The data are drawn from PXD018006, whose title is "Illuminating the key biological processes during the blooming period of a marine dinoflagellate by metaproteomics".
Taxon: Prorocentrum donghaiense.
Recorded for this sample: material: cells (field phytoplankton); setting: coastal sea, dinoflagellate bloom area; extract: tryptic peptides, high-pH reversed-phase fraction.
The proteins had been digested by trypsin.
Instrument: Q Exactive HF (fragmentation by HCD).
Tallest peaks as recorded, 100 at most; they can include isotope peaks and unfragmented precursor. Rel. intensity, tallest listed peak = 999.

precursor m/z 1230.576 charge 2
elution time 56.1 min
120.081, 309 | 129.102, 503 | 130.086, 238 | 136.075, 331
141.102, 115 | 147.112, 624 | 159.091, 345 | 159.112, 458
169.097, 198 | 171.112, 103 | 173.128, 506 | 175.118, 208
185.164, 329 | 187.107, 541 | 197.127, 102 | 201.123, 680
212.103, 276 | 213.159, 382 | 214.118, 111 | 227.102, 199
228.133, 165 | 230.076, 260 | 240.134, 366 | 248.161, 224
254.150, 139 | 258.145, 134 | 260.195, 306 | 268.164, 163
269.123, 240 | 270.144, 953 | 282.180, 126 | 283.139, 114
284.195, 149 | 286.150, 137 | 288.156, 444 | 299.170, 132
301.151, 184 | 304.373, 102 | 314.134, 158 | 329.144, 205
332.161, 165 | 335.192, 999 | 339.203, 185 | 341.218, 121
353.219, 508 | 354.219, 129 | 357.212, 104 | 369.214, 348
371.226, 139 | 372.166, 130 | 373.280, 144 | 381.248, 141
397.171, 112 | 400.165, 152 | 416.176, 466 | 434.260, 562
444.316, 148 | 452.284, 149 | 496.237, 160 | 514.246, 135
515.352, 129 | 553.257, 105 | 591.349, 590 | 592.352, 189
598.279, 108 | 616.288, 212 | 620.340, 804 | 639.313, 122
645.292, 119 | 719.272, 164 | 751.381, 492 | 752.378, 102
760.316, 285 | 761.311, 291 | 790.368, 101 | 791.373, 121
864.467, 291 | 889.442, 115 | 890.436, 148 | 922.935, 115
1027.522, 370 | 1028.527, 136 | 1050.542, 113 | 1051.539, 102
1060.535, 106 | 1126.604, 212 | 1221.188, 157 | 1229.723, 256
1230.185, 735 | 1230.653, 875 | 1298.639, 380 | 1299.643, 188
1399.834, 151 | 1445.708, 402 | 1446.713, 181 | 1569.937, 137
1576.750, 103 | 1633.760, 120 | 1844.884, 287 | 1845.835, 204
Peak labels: [(147.11, "y1"), (248.16, "y2"), (335.19, "y3"), (434.26, "y4"), (620.34, "y5"), (751.38, "y6"), (864.47, "y7"), (1027.52, "y8"), (1126.60, "y9"), (1298.64, "y11"), (1445.71, "y12"), (1576.75, "y13"), (1633.76, "y14"), (1844.88, "y16"), (922.94, "y16^2"), (201.12, "b2"), (288.16, "b3"), (616.29, "b6"), (129.10, "y1-18"), (130.09, "y1-17"), (270.14, "b3-18"), (369.21, "b4-18"), (598.28, "b6-18"), (173.13, "a2"), (159.11, "internal SV-28"), (169.10, "internal SV-18"), (187.11, "internal SV"), (212.10, "internal PN"), (214.12, "internal VN"), (230.08, "internal ND"), (269.12, "internal PNG"), (283.14, "internal SVN-18"), (301.15, "internal SVN"), (329.14, "internal VND"), (400.17, "internal PNGM"), (416.18, "internal SVND"), (120.08, "imm F"), (136.08, "imm Y"), (159.09, "imm W"), (1028.53, "y8 M+1"), (1299.64, "y11 M+1"), (1446.71, "y12 M+1")]
Sequence: SLSVNDPNGMFGDVYLMWVSTK
Confidence: firm, 99%
Not ruled out: none
Modified residues: none
Formula: C110H166N26O34S2
Share of listed intensity explained: 56%
Bond coverage: 16 of 21
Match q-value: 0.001
Protein match: Thioredoxin-like fold domain-containing protein (PCOR1329_LOCUS45604, A0ABN9U7R1)
Measured neutral mass: 2459.137 Da